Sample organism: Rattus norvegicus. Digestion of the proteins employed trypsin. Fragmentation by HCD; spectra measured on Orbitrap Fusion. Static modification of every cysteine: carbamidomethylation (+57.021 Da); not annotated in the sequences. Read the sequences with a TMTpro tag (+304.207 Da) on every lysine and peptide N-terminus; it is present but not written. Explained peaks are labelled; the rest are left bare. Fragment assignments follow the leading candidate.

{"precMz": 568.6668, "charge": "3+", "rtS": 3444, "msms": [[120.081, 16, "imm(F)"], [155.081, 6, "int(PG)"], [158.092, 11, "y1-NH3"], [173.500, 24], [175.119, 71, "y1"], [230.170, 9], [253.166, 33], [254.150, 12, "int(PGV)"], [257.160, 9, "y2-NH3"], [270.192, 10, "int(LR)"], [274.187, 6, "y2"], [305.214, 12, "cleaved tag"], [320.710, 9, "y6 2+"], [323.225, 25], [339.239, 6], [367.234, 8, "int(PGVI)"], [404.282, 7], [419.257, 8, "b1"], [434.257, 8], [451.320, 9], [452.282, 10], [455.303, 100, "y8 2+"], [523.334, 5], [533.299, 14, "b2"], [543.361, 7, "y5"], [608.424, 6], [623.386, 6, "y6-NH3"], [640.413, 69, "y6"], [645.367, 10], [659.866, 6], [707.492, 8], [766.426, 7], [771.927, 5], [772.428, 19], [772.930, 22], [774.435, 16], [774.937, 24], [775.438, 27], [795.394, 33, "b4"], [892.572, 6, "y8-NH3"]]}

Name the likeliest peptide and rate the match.
NNFDLRPGVIVR
Estimated confidence: 99%

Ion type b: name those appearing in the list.
b1, b2 and b4.

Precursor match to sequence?
The theoretical m/z is 568.6674, which gives an error of -1.0 ppm.